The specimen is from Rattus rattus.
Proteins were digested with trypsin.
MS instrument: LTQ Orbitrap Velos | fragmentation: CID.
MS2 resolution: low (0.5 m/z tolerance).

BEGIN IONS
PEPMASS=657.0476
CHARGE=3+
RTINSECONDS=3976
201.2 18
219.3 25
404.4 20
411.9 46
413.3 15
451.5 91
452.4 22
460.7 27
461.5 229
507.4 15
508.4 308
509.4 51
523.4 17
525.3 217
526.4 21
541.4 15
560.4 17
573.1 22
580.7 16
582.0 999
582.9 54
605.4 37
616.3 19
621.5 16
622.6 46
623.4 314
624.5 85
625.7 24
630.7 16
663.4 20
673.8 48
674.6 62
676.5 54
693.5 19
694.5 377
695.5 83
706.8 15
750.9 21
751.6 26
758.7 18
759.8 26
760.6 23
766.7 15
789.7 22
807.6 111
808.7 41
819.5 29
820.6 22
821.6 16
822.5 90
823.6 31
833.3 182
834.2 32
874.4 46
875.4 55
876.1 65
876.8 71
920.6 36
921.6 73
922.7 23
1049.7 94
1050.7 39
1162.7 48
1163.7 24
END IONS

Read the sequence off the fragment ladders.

Precursor at m/z 657.0476 and 3+, hence neutral mass 1968.121 Da.

y ions in order from the C-terminus, measured from water plus a proton (19.018):
y1 451.5: +432.5 = K(+304.21)
y2 508.4: +56.9 = G
y3 623.4: +115.0 = D
y4 694.5: +71.1 = A
y5 807.6: +113.1 = L/I
y6 920.6: +113.0 = L/I
Delta (MH+ - last y): 1048.5 = a gap (residues unknown)

b series read N-terminus first; origin at a proton (1.007):
b2 523.4: +522.4 = a mass that would fit A + F, or A + M(+15.99), or M + S, after taking off the terminal +304.21
b3 622.6: +99.2 = V
b5 822.5: +199.9 = a mass that would fit A + E, or L/I + S, or T + V
b6 921.6: +99.1 = V
b7 1049.7: +128.1 = Q
b8 1162.7: +113.0 = L/I

The steps fix <522.4>V<199.9>VQLLADGK(+304.21), where a mass stands for residues that they leave open. I and L are not distinguished.

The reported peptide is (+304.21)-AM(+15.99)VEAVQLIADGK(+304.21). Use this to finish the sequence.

522.4 Da is (+304.21)-AM(+15.99), whose residues add up to 522.278.
199.9 Da is EA, whose residues add up to 200.080.
The peptide's calculated mass is 1968.118 Da.

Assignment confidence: almost certain
Interpreted peaks:
- y1+, 451.5
- y2+, 508.4
- y3+, 623.4
- y4+, 694.5
- y5+, 807.6
- y5++, 404.4
- y6+, 920.6
- y10++, 674.6
- b2+, 523.4
- b3+, 622.6
- b5+, 822.5
- b6+, 921.6
- b7+, 1049.7
- b8+, 1162.7
- b8++, 582.0
- y4-H2O+, 676.5
- y1+ 13C, 452.4
- y2+ 13C, 509.4
- y3+ 13C, 624.5
- y4+ 13C, 695.5
- y5+ 13C, 808.7
- b5+ 13C, 823.6
- b6+ 13C, 922.7
- b7+ 13C, 1050.7
- b8+ 13C, 1163.7